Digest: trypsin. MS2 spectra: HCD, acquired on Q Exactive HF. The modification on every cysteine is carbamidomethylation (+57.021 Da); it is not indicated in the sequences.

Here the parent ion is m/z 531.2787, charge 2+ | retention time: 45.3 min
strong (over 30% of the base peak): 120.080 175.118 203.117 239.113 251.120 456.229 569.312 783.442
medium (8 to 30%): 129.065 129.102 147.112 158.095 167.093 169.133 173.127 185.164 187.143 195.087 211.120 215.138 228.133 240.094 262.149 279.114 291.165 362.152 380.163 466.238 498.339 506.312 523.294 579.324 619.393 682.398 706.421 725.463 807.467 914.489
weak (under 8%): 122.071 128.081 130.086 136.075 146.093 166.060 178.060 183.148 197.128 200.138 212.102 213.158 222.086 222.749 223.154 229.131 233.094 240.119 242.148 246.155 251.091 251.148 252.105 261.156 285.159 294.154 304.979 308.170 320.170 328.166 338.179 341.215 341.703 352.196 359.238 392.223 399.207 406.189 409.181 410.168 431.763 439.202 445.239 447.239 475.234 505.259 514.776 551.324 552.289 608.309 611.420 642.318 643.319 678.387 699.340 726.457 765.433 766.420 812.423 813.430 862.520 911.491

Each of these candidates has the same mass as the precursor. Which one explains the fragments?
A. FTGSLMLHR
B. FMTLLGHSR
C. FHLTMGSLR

B, which is FMTLLGHSR. The matched b and y ions number 3 for A, 13 for B and 2 for C.

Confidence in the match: high, 99%
Ion assignments: 120.080 -> Imm-F, 158.095 -> y1-NH3, 167.093 -> internal GH-CO, 175.118 -> y1, 187.143 -> internal TL-CO, 195.087 -> internal GH, 197.128 -> internal TL-H2O, 215.138 -> internal TL, 233.094 -> internal MT, 251.120 -> a2, 262.149 -> y2, 279.114 -> b2, 285.159 -> y5(2+), 308.170 -> internal LGH, 341.703 -> y6(2+), 362.152 -> b3-H2O, 380.163 -> b3, 392.223 -> y7(2+), 399.207 -> y3, 439.202 -> y4-NH3, 456.229 -> y4, 475.234 -> b4-H2O, 552.289 -> y5-NH3, 569.312 -> y5, 682.398 -> y6, 765.433 -> y7-H2O, 766.420 -> y7-NH3, 783.442 -> y7, 914.489 -> y8